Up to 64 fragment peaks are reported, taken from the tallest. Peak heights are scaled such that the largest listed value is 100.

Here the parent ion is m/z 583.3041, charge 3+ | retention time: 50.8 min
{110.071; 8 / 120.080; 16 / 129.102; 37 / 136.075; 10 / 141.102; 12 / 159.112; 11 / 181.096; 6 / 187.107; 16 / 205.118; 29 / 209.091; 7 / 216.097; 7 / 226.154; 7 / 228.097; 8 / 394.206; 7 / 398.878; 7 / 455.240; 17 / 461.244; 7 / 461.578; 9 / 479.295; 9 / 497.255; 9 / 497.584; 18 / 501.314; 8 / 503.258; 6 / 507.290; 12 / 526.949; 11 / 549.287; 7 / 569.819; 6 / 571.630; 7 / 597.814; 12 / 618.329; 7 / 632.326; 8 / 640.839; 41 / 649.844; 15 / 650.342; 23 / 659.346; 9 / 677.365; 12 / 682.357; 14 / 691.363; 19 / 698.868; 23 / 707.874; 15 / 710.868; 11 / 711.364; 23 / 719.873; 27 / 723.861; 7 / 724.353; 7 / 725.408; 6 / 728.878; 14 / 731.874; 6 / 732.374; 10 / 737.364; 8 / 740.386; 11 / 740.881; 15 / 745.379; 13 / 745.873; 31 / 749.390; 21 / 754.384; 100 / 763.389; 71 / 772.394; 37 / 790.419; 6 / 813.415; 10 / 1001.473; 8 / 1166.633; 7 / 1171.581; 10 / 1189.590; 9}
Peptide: EPKGIFRINENTGSVS - tentative, 60%
Neutral mass: 1746.890 Da
What each peak is: 120.08 imm F, 187.11 y2-H2O, 205.12 y2, 209.09 b2-H2O, 394.21 b4-H2O, 507.29 b5-H2O, 640.84 b11-H2O(2+), 649.84 b11(2+), 650.34 b11(2+) 13C, 691.36 b12-H2O(2+), 719.87 b13-H2O(2+), 728.88 b13(2+), 763.39 b14-H2O(2+), 772.39 b14(2+), 813.42 b15-NH3(2+), 1166.63 b10-H2O

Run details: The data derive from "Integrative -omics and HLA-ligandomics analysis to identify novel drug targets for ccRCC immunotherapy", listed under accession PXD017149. The sample is from Homo sapiens. Sample details: material: tumor tissue; clinical group: clear cell renal cell carcinoma; extract: HLA class II peptides (Tü39 and L243 immunoprecipitation). Digestion enzyme: none used. Acquired on LTQ Orbitrap with HCD.